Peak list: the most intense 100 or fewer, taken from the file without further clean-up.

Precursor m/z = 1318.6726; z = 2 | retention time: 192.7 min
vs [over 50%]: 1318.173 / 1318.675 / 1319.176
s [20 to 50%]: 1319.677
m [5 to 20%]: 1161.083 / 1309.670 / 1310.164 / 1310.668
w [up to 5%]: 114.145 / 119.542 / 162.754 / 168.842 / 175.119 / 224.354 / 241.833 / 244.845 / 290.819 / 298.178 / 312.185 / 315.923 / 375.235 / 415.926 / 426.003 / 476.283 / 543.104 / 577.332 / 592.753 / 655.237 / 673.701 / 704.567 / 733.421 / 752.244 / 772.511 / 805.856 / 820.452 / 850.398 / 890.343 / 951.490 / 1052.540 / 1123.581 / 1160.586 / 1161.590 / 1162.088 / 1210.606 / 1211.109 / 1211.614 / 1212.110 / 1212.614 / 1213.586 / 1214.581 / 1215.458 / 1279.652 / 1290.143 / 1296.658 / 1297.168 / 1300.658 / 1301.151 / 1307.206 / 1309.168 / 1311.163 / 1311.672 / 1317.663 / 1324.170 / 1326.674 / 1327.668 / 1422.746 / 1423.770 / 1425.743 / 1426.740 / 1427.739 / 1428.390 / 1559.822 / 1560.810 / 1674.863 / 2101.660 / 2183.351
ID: LTTPTYGDLNHLVSATMSGVTTSLR picked at isotope +1 (0.90)
Theoretical neutral mass: 2634.3323 Da; Bonds covered: 14 of 24; Neutral mass: 2635.331 Da (M+1 peak); Residues the ladder does not order: L1-T3, P4-N10, G19-V20, S23-L24
Fragment matches: 1318.675 is prec++ 13C | 1319.176 is prec++ 13C2 | 1318.173 is prec++ | 1319.677 is prec++ 13C3 | 1309.670 is y13+ | 1310.668 is y13+ 13C | 1161.083 is y22++ 13C | 1160.586 is y22++ | 1309.168 is prec-H2O++ | 1211.614 is y12+ 13C | 1210.606 is y12+ | 1425.743 is b13+ | 1161.590 is y22++ 13C2 | 1212.614 is y12+ 13C2 | 1213.586 is b11+ | 1326.674 is b12+ | 175.119 is y1+ | 1426.740 is b13+ 13C | 1162.088 is y22++ 13C3 | 1559.822 is y15+ | 951.490 is y9+ | 1052.540 is y10+ | 1327.668 is b12+ 13C | 1311.672 is y13+ 13C2 | 733.421 is y7+ | 820.452 is y8+ | 1427.739 is b13+ 13C2 | 577.332 is y5+ | 375.235 is y3+ | 1214.581 is b11+ 13C | 298.178 is b3-H2O+ | 1123.581 is y11+ | 476.283 is y4+

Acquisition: The sample was sourced from Homo sapiens. The sample: material: cells; strain: 143B.TK- and its rho0 derivative (mixed); method: SILAC labelling, Q Exactive; silac mix: rho0 cells versus parental 143B.TK- cells. Digest: trypsin. Method used for fragmentation: HCD.